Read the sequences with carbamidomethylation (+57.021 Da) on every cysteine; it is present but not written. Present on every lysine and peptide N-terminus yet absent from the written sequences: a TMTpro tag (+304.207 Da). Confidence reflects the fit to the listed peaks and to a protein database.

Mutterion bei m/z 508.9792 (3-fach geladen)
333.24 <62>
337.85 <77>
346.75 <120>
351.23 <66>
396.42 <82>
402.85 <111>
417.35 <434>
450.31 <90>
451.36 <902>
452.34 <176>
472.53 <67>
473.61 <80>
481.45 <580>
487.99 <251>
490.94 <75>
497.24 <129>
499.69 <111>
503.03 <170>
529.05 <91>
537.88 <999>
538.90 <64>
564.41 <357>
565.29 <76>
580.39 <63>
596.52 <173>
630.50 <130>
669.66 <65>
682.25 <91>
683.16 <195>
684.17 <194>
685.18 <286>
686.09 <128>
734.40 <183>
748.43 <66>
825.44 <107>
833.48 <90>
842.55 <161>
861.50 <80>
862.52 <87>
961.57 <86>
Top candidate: VNSEVQLK
Match confidence: likely, 80%
Lower-ranked matches: EEEIRLK (long shot, 15%)
More than one peptide fits the precursor and some of the fragments.
Observed mass: 1523.916 Da
What each peak is (best match):
y1: 451.36
y2: 564.41
y3^2: 346.75
y4^2: 396.42
b4: 734.40
b5: 833.48
b5^2: 417.35
b6: 961.57
b6^2: 481.45
b7^2: 537.88
b6-H2O^2: 472.53
b7-H2O^2: 529.05
precursor-H2O^3: 503.03
y1 isotope: 452.34
y2 isotope: 565.29

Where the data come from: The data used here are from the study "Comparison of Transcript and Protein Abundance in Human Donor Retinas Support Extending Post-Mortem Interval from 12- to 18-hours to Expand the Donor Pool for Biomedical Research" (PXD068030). Organism of origin: Homo sapiens. Experimental condition: material: retina (macular punch inferior to fovea); mixed in multiplex: post-mortem interval 12 h and 18 h, 7 donors; fraction: high pH fraction 26% acetonitrile. The protease here was trypsin. Spectra were acquired by CID fragmentation; the instrument was Orbitrap Eclipse. Low-resolution MS/MS; allow 0.5 m/z on fragment masses.